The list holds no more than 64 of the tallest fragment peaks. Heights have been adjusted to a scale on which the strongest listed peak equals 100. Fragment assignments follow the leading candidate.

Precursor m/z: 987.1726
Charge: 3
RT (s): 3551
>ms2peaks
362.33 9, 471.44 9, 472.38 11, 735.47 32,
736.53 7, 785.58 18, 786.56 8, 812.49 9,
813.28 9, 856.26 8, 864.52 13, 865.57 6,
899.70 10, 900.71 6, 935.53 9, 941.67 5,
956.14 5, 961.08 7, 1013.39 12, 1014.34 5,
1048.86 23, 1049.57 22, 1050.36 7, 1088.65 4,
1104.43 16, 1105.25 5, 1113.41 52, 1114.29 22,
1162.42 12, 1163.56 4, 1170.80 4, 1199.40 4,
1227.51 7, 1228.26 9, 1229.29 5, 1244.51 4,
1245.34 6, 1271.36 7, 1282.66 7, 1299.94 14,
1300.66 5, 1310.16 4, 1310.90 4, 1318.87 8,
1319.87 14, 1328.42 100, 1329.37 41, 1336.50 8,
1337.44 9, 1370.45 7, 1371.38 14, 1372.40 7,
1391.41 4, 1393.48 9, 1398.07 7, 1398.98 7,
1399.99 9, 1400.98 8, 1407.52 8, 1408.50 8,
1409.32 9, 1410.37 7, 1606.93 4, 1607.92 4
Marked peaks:
* 1113.41 = y23++
* 735.47 = b6 or y14++
* 1048.86 = y22++
* 1049.57 = b10
* 785.58 = y7
* 1299.94 = y28++
* 864.52 = b7
* 1013.39 = y21++
* 472.38 = y4
* 899.70 = y18++
* 935.53 = b8
* 812.49 = y16++
* 1393.48 = b28++
* 471.44 = y8++
* 362.33 = b1
* 856.26 = y17++
* 786.56 = y7 13C
* 1282.66 = y12-NH3
* 865.57 = b7 13C
* 941.67 = y8
* 956.14 = y19++
* 1199.40 = y25++
* 1607.92 = y16-NH3 13C
* 1170.80 = y24++
* 1606.93 = y16-NH3
First choice: [+304.2054]-GGSGGDEAGGISSPGGIASAERPSEALLR
Conf.: very strong, 99%
Mods: an iTRAQ 8-plex tag on the N-terminus
Theoretical neutral mass: 2958.4950 Da
Intensity explained: 42%
Residues whose order the peaks leave open: G2-G4, P14-E21, P23-E25, A26-L28

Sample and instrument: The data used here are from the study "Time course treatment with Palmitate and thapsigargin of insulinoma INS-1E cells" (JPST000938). Sample from Rattus rattus. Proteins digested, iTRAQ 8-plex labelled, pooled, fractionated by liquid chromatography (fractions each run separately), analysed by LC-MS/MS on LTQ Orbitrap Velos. Digestion protease: trypsin. MS2 spectra: CID, acquired on LTQ Orbitrap Velos. Fragment m/z values are accurate only to about 0.5.